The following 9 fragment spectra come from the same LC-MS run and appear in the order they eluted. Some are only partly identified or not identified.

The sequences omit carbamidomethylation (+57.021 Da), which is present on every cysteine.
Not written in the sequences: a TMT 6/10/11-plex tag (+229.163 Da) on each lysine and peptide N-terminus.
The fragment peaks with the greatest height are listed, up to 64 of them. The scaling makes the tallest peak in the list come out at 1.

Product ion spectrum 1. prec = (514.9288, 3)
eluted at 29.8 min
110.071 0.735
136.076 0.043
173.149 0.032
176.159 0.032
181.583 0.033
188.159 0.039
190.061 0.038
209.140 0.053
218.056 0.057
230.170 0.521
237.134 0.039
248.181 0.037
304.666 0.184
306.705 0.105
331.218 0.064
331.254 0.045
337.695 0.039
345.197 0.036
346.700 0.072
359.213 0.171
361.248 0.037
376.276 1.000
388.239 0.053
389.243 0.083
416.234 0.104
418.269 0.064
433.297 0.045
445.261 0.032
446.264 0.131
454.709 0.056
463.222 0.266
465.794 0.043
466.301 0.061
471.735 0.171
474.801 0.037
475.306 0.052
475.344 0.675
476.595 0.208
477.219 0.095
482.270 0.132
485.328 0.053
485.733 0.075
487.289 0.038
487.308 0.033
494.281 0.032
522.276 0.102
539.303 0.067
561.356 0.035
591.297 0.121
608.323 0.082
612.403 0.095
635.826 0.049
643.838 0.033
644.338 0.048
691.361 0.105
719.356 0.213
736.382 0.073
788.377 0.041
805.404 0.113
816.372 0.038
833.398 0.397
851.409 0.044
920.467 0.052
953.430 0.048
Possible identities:
1) EYS(ph)QNHVK (0.99)
Chemical formula: C59[13C]8H106N15[15N]2O22P | Calculated monoisotopic mass: 1541.7645 Da | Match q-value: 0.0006
Peaks accounted for:
110.071 0.735 "H immonium"
136.076 0.043 "Y immonium"
173.149 0.032 "none"
176.159 0.032 "none"
181.583 0.033 "none"
188.159 0.039 "none"
190.061 0.038 "none"
209.140 0.053 "HV-CO internal"
218.056 0.057 "none"
230.170 0.521 "tag ion"
237.134 0.039 "HV internal"
248.181 0.037 "none"
304.666 0.184 "none"
306.705 0.105 "y3++"
331.218 0.064 "a1"
331.254 0.045 "none"
337.695 0.039 "none"
345.197 0.036 "none"
346.700 0.072 "none"
359.213 0.171 "b1"
361.248 0.037 "none"
376.276 1.000 "y1"
388.239 0.053 "none"
389.243 0.083 "none"
416.234 0.104 "none"
418.269 0.064 "none"
433.297 0.045 "none"
445.261 0.032 "none"
446.264 0.131 "none"
454.709 0.056 "none"
463.222 0.266 "none"
465.794 0.043 "none"
466.301 0.061 "none"
471.735 0.171 "none"
474.801 0.037 "none"
475.306 0.052 "none"
475.344 0.675 "y2"
476.595 0.208 "none"
477.219 0.095 "none"
482.270 0.132 "p-H3PO4+++"
485.328 0.053 "none"
485.733 0.075 "b6-H3PO4++"
487.289 0.038 "none"
487.308 0.033 "none"
494.281 0.032 "a2"
522.276 0.102 "b2"
539.303 0.067 "none"
561.356 0.035 "none"
591.297 0.121 "b3-H3PO4"
608.323 0.082 "none"
612.403 0.095 "y3"
635.826 0.049 "none"
643.838 0.033 "none"
644.338 0.048 "none"
691.361 0.105 "none"
719.356 0.213 "b4-H3PO4"
736.382 0.073 "none"
788.377 0.041 "none"
805.404 0.113 "none"
816.372 0.038 "none"
833.398 0.397 "b5-H3PO4"
851.409 0.044 "none"
920.467 0.052 "none"
953.430 0.048 "none"

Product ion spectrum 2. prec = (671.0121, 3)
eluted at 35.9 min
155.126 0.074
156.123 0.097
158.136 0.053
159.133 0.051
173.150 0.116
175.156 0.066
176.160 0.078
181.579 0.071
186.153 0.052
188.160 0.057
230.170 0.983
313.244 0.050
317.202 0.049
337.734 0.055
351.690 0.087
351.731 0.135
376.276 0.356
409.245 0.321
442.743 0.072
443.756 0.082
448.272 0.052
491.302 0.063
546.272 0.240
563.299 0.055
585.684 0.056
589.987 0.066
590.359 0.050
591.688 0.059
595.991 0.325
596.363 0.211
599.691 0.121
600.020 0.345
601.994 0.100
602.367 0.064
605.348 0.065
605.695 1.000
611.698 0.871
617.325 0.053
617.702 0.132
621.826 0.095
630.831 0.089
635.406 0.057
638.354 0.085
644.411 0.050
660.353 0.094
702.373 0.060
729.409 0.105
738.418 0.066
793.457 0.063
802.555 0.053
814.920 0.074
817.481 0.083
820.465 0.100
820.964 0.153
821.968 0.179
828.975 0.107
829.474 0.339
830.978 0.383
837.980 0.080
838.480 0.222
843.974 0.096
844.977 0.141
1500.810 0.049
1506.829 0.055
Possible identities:
1) SNDRLS(ph)ES(ph)KK (0.90)
Chemical formula: C70[13C]12H144N19[15N]3O31P2 | Calculated monoisotopic mass: 2010.0157 Da | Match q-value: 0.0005
Peaks accounted for:
155.126 0.074 "none"
156.123 0.097 "none"
158.136 0.053 "none"
159.133 0.051 "none"
173.150 0.116 "none"
175.156 0.066 "none"
176.160 0.078 "none"
181.579 0.071 "none"
186.153 0.052 "none"
188.160 0.057 "none"
230.170 0.983 "tag ion"
313.244 0.050 "none"
317.202 0.049 "b1"
337.734 0.055 "none"
351.690 0.087 "b4++"
351.731 0.135 "none"
376.276 0.356 "y1"
409.245 0.321 "none"
442.743 0.072 "b6-H3PO4++"
443.756 0.082 "none"
448.272 0.052 "none"
491.302 0.063 "none"
546.272 0.240 "b3"
563.299 0.055 "none"
585.684 0.056 "none"
589.987 0.066 "none"
590.359 0.050 "none"
591.688 0.059 "none"
595.991 0.325 "none"
596.363 0.211 "none"
599.691 0.121 "none"
600.020 0.345 "none"
601.994 0.100 "none"
602.367 0.064 "none"
605.348 0.065 "none"
605.695 1.000 "none"
611.698 0.871 "none"
617.325 0.053 "none"
617.702 0.132 "none"
621.826 0.095 "none"
630.831 0.089 "none"
635.406 0.057 "none"
638.354 0.085 "p-H3PO4+++"
644.411 0.050 "none"
660.353 0.094 "none"
702.373 0.060 "b4"
729.409 0.105 "none"
738.418 0.066 "none"
793.457 0.063 "none"
802.555 0.053 "y3-H3PO4"
814.920 0.074 "none"
817.481 0.083 "none"
820.465 0.100 "none"
820.964 0.153 "none"
821.968 0.179 "none"
828.975 0.107 "none"
829.474 0.339 "none"
830.978 0.383 "none"
837.980 0.080 "none"
838.480 0.222 "none"
843.974 0.096 "none"
844.977 0.141 "none"
1500.810 0.049 "none"
1506.829 0.055 "none"

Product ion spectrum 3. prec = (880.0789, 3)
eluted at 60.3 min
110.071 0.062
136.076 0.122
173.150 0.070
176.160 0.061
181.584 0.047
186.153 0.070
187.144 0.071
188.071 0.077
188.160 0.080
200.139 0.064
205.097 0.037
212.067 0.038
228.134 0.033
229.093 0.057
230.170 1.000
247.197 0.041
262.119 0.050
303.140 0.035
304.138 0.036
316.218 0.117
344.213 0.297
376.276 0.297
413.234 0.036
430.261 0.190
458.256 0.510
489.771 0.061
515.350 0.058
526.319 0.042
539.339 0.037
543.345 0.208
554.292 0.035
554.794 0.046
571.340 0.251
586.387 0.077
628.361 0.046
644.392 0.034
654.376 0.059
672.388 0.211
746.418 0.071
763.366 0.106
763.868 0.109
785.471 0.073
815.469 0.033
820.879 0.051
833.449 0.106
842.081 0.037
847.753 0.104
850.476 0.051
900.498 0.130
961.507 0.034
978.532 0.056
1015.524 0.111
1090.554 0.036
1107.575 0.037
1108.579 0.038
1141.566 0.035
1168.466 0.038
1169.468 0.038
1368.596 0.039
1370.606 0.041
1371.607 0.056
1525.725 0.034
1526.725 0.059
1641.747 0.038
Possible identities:
1) NNITLDDGS(ph)YEEQSCARK (0.99)
Chemical formula: C100[13C]8H175N28[15N]2O42PS | Calculated monoisotopic mass: 2637.2148 Da | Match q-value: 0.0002
Peaks accounted for:
110.071 0.062 "none"
136.076 0.122 "Y immonium"
173.150 0.070 "none"
176.160 0.061 "none"
181.584 0.047 "none"
186.153 0.070 "none"
187.144 0.071 "none"
188.071 0.077 "none"
188.160 0.080 "none"
200.139 0.064 "NI-CO internal"
205.097 0.037 "none"
212.067 0.038 "none"
228.134 0.033 "NI internal"
229.093 0.057 "none"
230.170 1.000 "tag ion"
247.197 0.041 "none"
262.119 0.050 "none"
303.140 0.035 "none"
304.138 0.036 "none"
316.218 0.117 "a1"
344.213 0.297 "b1"
376.276 0.297 "y1"
413.234 0.036 "none"
430.261 0.190 "a2"
458.256 0.510 "b2"
489.771 0.061 "y6++"
515.350 0.058 "y2-NH3"
526.319 0.042 "none"
539.339 0.037 "none"
543.345 0.208 "a3"
554.292 0.035 "y7++"
554.794 0.046 "y7++ isotope"
571.340 0.251 "b3"
586.387 0.077 "y3-NH3"
628.361 0.046 "none"
644.392 0.034 "a4"
654.376 0.059 "b4-H2O"
672.388 0.211 "b4"
746.418 0.071 "y4-NH3"
763.366 0.106 "y11-H3PO4++"
763.868 0.109 "y11-H3PO4++ isotope"
785.471 0.073 "b5"
815.469 0.033 "none"
820.879 0.051 "y12-H3PO4++"
833.449 0.106 "y5-NH3"
842.081 0.037 "none"
847.753 0.104 "none"
850.476 0.051 "y5"
900.498 0.130 "b6"
961.507 0.034 "y6-NH3"
978.532 0.056 "y6"
1015.524 0.111 "b7"
1090.554 0.036 "y7-NH3"
1107.575 0.037 "y7"
1108.579 0.038 "y7 isotope"
1141.566 0.035 "b9-H3PO4"
1168.466 0.038 "none"
1169.468 0.038 "none"
1368.596 0.039 "none"
1370.606 0.041 "none"
1371.607 0.056 "none"
1525.725 0.034 "y11-H3PO4"
1526.725 0.059 "y11-H3PO4 isotope"
1641.747 0.038 "none"

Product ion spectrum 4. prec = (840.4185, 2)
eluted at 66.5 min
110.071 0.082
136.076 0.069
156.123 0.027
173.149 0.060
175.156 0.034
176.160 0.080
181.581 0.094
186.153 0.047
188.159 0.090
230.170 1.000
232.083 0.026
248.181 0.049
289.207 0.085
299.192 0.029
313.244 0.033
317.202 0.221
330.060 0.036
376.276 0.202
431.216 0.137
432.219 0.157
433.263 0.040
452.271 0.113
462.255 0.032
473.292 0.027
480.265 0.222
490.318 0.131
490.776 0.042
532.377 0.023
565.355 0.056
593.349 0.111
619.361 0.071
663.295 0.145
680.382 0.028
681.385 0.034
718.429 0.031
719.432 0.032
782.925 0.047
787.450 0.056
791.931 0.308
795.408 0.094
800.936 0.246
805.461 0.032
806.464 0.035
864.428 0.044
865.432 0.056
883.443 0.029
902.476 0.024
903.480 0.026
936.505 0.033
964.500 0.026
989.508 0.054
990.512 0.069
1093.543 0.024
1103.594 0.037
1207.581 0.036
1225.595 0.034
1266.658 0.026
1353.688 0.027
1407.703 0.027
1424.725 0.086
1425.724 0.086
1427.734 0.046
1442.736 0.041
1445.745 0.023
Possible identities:
1) SYISDS(ph)VENK (0.99)
Chemical formula: C64[13C]8H117N14[15N]2O27P | Calculated monoisotopic mass: 1678.8221 Da | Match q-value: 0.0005
Peaks accounted for:
110.071 0.082 "none"
136.076 0.069 "Y immonium"
156.123 0.027 "none"
173.149 0.060 "none"
175.156 0.034 "none"
176.160 0.080 "none"
181.581 0.094 "none"
186.153 0.047 "none"
188.159 0.090 "none"
230.170 1.000 "tag ion"
232.083 0.026 "none"
248.181 0.049 "none"
289.207 0.085 "a1"
299.192 0.029 "none"
313.244 0.033 "none"
317.202 0.221 "b1"
330.060 0.036 "none"
376.276 0.202 "y1"
431.216 0.137 "none"
432.219 0.157 "none"
433.263 0.040 "none"
452.271 0.113 "a2"
462.255 0.032 "b2-H2O"
473.292 0.027 "y2-NH3"
480.265 0.222 "b2"
490.318 0.131 "y2"
490.776 0.042 "none"
532.377 0.023 "none"
565.355 0.056 "a3"
593.349 0.111 "b3"
619.361 0.071 "y3"
663.295 0.145 "none"
680.382 0.028 "b4"
681.385 0.034 "none"
718.429 0.031 "y4"
719.432 0.032 "none"
782.925 0.047 "none"
787.450 0.056 "y5-H3PO4"
791.931 0.308 "none"
795.408 0.094 "b5"
800.936 0.246 "none"
805.461 0.032 "none"
806.464 0.035 "none"
864.428 0.044 "b6-H3PO4"
865.432 0.056 "none"
883.443 0.029 "none"
902.476 0.024 "y6-H3PO4"
903.480 0.026 "y6-H3PO4 isotope"
936.505 0.033 "none"
964.500 0.026 "none"
989.508 0.054 "y7-H3PO4"
990.512 0.069 "none"
1093.543 0.024 "none"
1103.594 0.037 "none"
1207.581 0.036 "none"
1225.595 0.034 "none"
1266.658 0.026 "none"
1353.688 0.027 "none"
1407.703 0.027 "none"
1424.725 0.086 "none"
1425.724 0.086 "none"
1427.734 0.046 "none"
1442.736 0.041 "none"
1445.745 0.023 "none"

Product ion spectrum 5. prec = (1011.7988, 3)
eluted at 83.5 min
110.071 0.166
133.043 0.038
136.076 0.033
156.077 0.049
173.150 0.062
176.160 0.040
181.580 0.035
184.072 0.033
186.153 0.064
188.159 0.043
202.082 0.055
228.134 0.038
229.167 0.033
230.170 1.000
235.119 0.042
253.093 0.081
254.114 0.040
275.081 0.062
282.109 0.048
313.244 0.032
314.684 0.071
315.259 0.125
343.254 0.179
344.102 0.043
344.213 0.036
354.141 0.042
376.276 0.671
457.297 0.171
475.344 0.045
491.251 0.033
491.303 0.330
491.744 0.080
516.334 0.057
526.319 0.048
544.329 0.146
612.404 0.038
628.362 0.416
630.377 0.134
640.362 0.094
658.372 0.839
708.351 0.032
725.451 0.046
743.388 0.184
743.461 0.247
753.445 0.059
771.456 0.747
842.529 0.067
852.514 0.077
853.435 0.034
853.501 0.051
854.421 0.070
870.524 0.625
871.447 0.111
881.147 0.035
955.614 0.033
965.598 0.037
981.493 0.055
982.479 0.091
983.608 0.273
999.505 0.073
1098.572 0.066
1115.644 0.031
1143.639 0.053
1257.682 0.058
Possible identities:
1) INSNIVICNS(ph)NTS(ph)EVQQDHDK (0.40)
2) INSNIVICNSNT(ph)S(ph)EVQQDHDK (0.30)
3) INSNIVICNS(ph)NT(ph)SEVQQDHDK (0.25)
Peaks accounted for, taking the likeliest candidate:
110.071 0.166 "H immonium"
133.043 0.038 "C(cam) immonium"
136.076 0.033 "none"
156.077 0.049 "none"
173.150 0.062 "none"
176.160 0.040 "none"
181.580 0.035 "none"
184.072 0.033 "NS-H2O internal"
186.153 0.064 "none"
188.159 0.043 "none"
202.082 0.055 "NS internal"
228.134 0.038 "NI internal"
229.167 0.033 "none"
230.170 1.000 "tag ion"
235.119 0.042 "none"
253.093 0.081 "DH internal"
254.114 0.040 "none"
275.081 0.062 "CN internal"
282.109 0.048 "none"
313.244 0.032 "none"
314.684 0.071 "y3++"
315.259 0.125 "a1"
343.254 0.179 "b1"
344.102 0.043 "none"
344.213 0.036 "none"
354.141 0.042 "none"
376.276 0.671 "y1"
457.297 0.171 "b2"
475.344 0.045 "none"
491.251 0.033 "y6-H2O++"
491.303 0.330 "y2"
491.744 0.080 "y6-NH3++"
516.334 0.057 "a3"
526.319 0.048 "b3-H2O"
544.329 0.146 "b3"
612.404 0.038 "none"
628.362 0.416 "y3"
630.377 0.134 "a4"
640.362 0.094 "b4-H2O"
658.372 0.839 "b4"
708.351 0.032 "none"
725.451 0.046 "none"
743.388 0.184 "y4"
743.461 0.247 "a5"
753.445 0.059 "b5-H2O"
771.456 0.747 "b5"
842.529 0.067 "a6"
852.514 0.077 "b6-H2O"
853.435 0.034 "y5-H2O"
853.501 0.051 "b6-NH3"
854.421 0.070 "y5-NH3"
870.524 0.625 "b6"
871.447 0.111 "y5"
881.147 0.035 "none"
955.614 0.033 "a7"
965.598 0.037 "b7-H2O"
981.493 0.055 "y6-H2O"
982.479 0.091 "y6-NH3"
983.608 0.273 "b7"
999.505 0.073 "y6"
1098.572 0.066 "y7"
1115.644 0.031 "a8"
1143.639 0.053 "b8"
1257.682 0.058 "b9"

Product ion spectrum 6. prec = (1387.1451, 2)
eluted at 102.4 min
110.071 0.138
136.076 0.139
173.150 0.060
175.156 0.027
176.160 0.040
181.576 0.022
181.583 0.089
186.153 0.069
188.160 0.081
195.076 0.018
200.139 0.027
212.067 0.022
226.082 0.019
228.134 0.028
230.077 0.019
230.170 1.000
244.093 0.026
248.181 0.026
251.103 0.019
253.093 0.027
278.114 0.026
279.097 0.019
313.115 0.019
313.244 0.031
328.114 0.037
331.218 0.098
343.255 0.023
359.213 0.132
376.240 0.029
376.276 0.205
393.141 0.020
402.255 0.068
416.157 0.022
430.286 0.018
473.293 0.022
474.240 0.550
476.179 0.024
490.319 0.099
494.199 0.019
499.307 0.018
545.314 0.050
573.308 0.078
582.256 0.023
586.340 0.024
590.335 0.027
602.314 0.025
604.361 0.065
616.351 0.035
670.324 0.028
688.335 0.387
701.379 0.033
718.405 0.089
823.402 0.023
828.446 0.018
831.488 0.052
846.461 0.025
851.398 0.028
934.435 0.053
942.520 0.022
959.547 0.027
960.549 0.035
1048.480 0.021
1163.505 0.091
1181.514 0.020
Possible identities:
1) EDVDYTNDY(ph)YNIQLNNNK (0.45)
2) EDVDYTNDYY(ph)NIQLNNNK (0.30)
3) EDVDYT(ph)NDYYNIQLNNNK (0.25)
Peaks accounted for, taking the likeliest candidate:
110.071 0.138 "none"
136.076 0.139 "Y immonium"
173.150 0.060 "none"
175.156 0.027 "none"
176.160 0.040 "none"
181.576 0.022 "none"
181.583 0.089 "none"
186.153 0.069 "none"
188.160 0.081 "none"
195.076 0.018 "none"
200.139 0.027 "NI-CO internal"
212.067 0.022 "none"
226.082 0.019 "none"
228.134 0.028 "NI internal"
230.077 0.019 "ND internal"
230.170 1.000 "tag ion"
244.093 0.026 "none"
248.181 0.026 "none"
251.103 0.019 "DY-CO internal"
253.093 0.027 "none"
278.114 0.026 "YN internal"
279.097 0.019 "DY internal"
313.115 0.019 "none"
313.244 0.031 "none"
328.114 0.037 "none"
331.218 0.098 "a1"
343.255 0.023 "none"
359.213 0.132 "b1"
376.240 0.029 "none"
376.276 0.205 "y1"
393.141 0.020 "none"
402.255 0.068 "none"
416.157 0.022 "none"
430.286 0.018 "none"
473.293 0.022 "y2-NH3"
474.240 0.550 "b2"
476.179 0.024 "none"
490.319 0.099 "y2"
494.199 0.019 "none"
499.307 0.018 "none"
545.314 0.050 "a3"
573.308 0.078 "b3"
582.256 0.023 "none"
586.340 0.024 "none"
590.335 0.027 "none"
602.314 0.025 "none"
604.361 0.065 "y3"
616.351 0.035 "none"
670.324 0.028 "b4-H2O"
688.335 0.387 "b4"
701.379 0.033 "y4-NH3"
718.405 0.089 "y4"
823.402 0.023 "a5"
828.446 0.018 "none"
831.488 0.052 "y5"
846.461 0.025 "none"
851.398 0.028 "b5"
934.435 0.053 "b6-H2O"
942.520 0.022 "y6-NH3"
959.547 0.027 "y6"
960.549 0.035 "none"
1048.480 0.021 "b7-H2O"
1163.505 0.091 "b8-H2O"
1181.514 0.020 "b8"

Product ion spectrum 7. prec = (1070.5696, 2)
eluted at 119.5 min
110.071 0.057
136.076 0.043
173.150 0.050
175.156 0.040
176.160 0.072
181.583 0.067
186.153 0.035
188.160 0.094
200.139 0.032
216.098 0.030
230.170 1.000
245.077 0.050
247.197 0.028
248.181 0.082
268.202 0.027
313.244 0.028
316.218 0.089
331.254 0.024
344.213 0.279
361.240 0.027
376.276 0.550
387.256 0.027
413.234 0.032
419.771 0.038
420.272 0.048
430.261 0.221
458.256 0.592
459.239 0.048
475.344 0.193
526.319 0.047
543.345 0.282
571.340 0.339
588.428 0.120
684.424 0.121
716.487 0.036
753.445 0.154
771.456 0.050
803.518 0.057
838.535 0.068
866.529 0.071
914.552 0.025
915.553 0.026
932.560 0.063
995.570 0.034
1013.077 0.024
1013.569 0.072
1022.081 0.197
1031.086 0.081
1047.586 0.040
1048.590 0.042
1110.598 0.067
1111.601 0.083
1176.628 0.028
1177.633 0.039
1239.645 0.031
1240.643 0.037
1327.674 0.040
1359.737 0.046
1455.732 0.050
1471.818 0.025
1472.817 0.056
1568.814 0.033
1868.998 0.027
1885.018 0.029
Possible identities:
1) NNILS(ph)IEDESQLVK (0.99)
Chemical formula: C84[13C]8H157N20[15N]2O33P | Calculated monoisotopic mass: 2139.1230 Da | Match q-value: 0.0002
Peaks accounted for:
110.071 0.057 "none"
136.076 0.043 "none"
173.150 0.050 "none"
175.156 0.040 "none"
176.160 0.072 "none"
181.583 0.067 "none"
186.153 0.035 "none"
188.160 0.094 "none"
200.139 0.032 "none"
216.098 0.030 "SQ internal"
230.170 1.000 "tag ion"
245.077 0.050 "ED internal"
247.197 0.028 "none"
248.181 0.082 "none"
268.202 0.027 "none"
313.244 0.028 "none"
316.218 0.089 "a1"
331.254 0.024 "none"
344.213 0.279 "b1"
361.240 0.027 "none"
376.276 0.550 "y1"
387.256 0.027 "none"
413.234 0.032 "none"
419.771 0.038 "none"
420.272 0.048 "none"
430.261 0.221 "a2"
458.256 0.592 "b2"
459.239 0.048 "none"
475.344 0.193 "y2"
526.319 0.047 "none"
543.345 0.282 "a3"
571.340 0.339 "b3"
588.428 0.120 "y3"
684.424 0.121 "b4"
716.487 0.036 "y4"
753.445 0.154 "b5-H3PO4"
771.456 0.050 "none"
803.518 0.057 "y5"
838.535 0.068 "none"
866.529 0.071 "b6-H3PO4"
914.552 0.025 "y6-H2O"
915.553 0.026 "y6-H2O isotope"
932.560 0.063 "y6"
995.570 0.034 "b7-H3PO4"
1013.077 0.024 "none"
1013.569 0.072 "none"
1022.081 0.197 "none"
1031.086 0.081 "none"
1047.586 0.040 "y7"
1048.590 0.042 "y7 isotope"
1110.598 0.067 "b8-H3PO4"
1111.601 0.083 "b8-H3PO4 isotope"
1176.628 0.028 "y8"
1177.633 0.039 "y8 isotope"
1239.645 0.031 "b9-H3PO4"
1240.643 0.037 "b9-H3PO4 isotope"
1327.674 0.040 "none"
1359.737 0.046 "none"
1455.732 0.050 "none"
1471.818 0.025 "y11-H3PO4"
1472.817 0.056 "none"
1568.814 0.033 "none"
1868.998 0.027 "none"
1885.018 0.029 "none"

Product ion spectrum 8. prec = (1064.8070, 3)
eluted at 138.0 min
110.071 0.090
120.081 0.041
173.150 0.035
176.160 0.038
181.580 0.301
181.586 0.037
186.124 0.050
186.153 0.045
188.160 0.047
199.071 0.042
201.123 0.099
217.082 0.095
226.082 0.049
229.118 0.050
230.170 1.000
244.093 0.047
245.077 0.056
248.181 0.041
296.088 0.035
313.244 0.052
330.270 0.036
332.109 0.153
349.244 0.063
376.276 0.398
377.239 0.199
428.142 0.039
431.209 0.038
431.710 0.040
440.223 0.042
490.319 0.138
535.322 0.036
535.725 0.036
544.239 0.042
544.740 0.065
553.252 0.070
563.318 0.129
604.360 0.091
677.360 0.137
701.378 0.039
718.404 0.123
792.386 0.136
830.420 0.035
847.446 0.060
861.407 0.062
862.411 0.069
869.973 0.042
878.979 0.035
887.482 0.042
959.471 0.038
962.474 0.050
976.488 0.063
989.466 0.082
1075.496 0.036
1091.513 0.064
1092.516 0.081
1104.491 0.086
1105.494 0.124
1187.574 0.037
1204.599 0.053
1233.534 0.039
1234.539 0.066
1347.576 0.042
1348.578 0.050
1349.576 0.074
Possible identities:
1) FWNDS(ph)QDENVTDDILDEENNNK (0.99)
Chemical formula: C126[13C]8H201N32[15N]2O54P | Calculated monoisotopic mass: 3191.3974 Da
Peaks accounted for:
110.071 0.090 "none"
120.081 0.041 "F immonium"
173.150 0.035 "none"
176.160 0.038 "none"
181.580 0.301 "none"
181.586 0.037 "none"
186.124 0.050 "none"
186.153 0.045 "none"
188.160 0.047 "none"
199.071 0.042 "none"
201.123 0.099 "none"
217.082 0.095 "none"
226.082 0.049 "none"
229.118 0.050 "none"
230.170 1.000 "tag ion"
244.093 0.047 "none"
245.077 0.056 "none"
248.181 0.041 "none"
296.088 0.035 "none"
313.244 0.052 "none"
330.270 0.036 "none"
332.109 0.153 "TDD internal"
349.244 0.063 "a1"
376.276 0.398 "y1"
377.239 0.199 "b1"
428.142 0.039 "none"
431.209 0.038 "none"
431.710 0.040 "none"
440.223 0.042 "none"
490.319 0.138 "y2"
535.322 0.036 "a2"
535.725 0.036 "none"
544.239 0.042 "none"
544.740 0.065 "none"
553.252 0.070 "none"
563.318 0.129 "b2"
604.360 0.091 "y3"
677.360 0.137 "b3"
701.378 0.039 "y4-NH3"
718.404 0.123 "y4"
792.386 0.136 "b4"
830.420 0.035 "y5-NH3"
847.446 0.060 "y5"
861.407 0.062 "b5-H3PO4"
862.411 0.069 "none"
869.973 0.042 "none"
878.979 0.035 "none"
887.482 0.042 "none"
959.471 0.038 "none"
962.474 0.050 "none"
976.488 0.063 "y6"
989.466 0.082 "b6-H3PO4"
1075.496 0.036 "none"
1091.513 0.064 "y7"
1092.516 0.081 "y7 isotope"
1104.491 0.086 "b7-H3PO4"
1105.494 0.124 "none"
1187.574 0.037 "y8-NH3"
1204.599 0.053 "y8"
1233.534 0.039 "b8-H3PO4"
1234.539 0.066 "none"
1347.576 0.042 "b9-H3PO4"
1348.578 0.050 "b9-H3PO4 isotope"
1349.576 0.074 "b9-H3PO4 2nd isotope"

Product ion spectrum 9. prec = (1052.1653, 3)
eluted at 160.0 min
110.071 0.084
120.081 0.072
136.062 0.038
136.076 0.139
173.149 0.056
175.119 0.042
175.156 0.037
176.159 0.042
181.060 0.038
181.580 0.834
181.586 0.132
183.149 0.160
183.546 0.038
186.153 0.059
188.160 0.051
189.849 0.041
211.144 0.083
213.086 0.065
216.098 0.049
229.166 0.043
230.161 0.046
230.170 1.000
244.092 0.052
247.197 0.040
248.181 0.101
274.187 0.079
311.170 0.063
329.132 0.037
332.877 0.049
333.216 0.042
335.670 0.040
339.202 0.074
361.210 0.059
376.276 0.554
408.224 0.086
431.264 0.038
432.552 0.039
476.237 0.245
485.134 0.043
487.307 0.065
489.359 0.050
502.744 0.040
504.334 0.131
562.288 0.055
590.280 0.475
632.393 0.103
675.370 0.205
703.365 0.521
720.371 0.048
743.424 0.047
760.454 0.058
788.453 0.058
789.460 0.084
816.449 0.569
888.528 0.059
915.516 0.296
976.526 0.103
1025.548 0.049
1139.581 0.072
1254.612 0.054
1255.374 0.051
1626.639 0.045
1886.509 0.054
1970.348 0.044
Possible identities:
1) MDNILVPLQS(ph)LT(ph)DADYSEQQQK (0.98)
Chemical formula: C124[13C]8H216N30[15N]2O50P2S | Calculated monoisotopic mass: 3153.4748 Da | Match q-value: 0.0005
Peaks accounted for:
110.071 0.084 "none"
120.081 0.072 "none"
136.062 0.038 "none"
136.076 0.139 "Y immonium"
173.149 0.056 "none"
175.119 0.042 "none"
175.156 0.037 "none"
176.159 0.042 "none"
181.060 0.038 "none"
181.580 0.834 "none"
181.586 0.132 "none"
183.149 0.160 "PL-CO internal"
183.546 0.038 "none"
186.153 0.059 "none"
188.160 0.051 "none"
189.849 0.041 "none"
211.144 0.083 "PL internal"
213.086 0.065 "none"
216.098 0.049 "none"
229.166 0.043 "none"
230.161 0.046 "none"
230.170 1.000 "tag ion"
244.092 0.052 "none"
247.197 0.040 "none"
248.181 0.101 "none"
274.187 0.079 "none"
311.170 0.063 "none"
329.132 0.037 "none"
332.877 0.049 "none"
333.216 0.042 "a1"
335.670 0.040 "none"
339.202 0.074 "PLQ internal"
361.210 0.059 "b1"
376.276 0.554 "y1"
408.224 0.086 "none"
431.264 0.038 "none"
432.552 0.039 "none"
476.237 0.245 "b2"
485.134 0.043 "none"
487.307 0.065 "y2-NH3"
489.359 0.050 "none"
502.744 0.040 "none"
504.334 0.131 "y2"
562.288 0.055 "a3"
590.280 0.475 "b3"
632.393 0.103 "y3"
675.370 0.205 "a4"
703.365 0.521 "b4"
720.371 0.048 "none"
743.424 0.047 "y4-NH3"
760.454 0.058 "y4"
788.453 0.058 "a5"
789.460 0.084 "none"
816.449 0.569 "b5"
888.528 0.059 "none"
915.516 0.296 "b6"
976.526 0.103 "y6"
1025.548 0.049 "none"
1139.581 0.072 "y7"
1254.612 0.054 "y8"
1255.374 0.051 "none"
1626.639 0.045 "none"
1886.509 0.054 "none"
1970.348 0.044 "none"

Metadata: The sample was taken from Plasmodium falciparum 3D7. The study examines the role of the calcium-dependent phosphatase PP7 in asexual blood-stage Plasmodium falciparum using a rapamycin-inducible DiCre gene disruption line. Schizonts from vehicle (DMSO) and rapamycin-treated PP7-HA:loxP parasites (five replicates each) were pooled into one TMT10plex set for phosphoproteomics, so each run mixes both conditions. Conditions of this sample: strain: 3D7 DiCre PP7-HA:loxP; material: schizonts (saponin-lysed parasite pellet); medium: RPMI 1640 with Albumax II in human erythrocytes; extract: SMOAC phosphopeptide enrichment, basic reversed-phase fractionation; tmt channels: vehicle (DMSO) vs rapamycin-induced PP7 disruption, 5 each; fraction: fraction 4. Peptides were produced with trypsin as the protease. Instrument = Orbitrap Eclipse; fragmentation = HCD.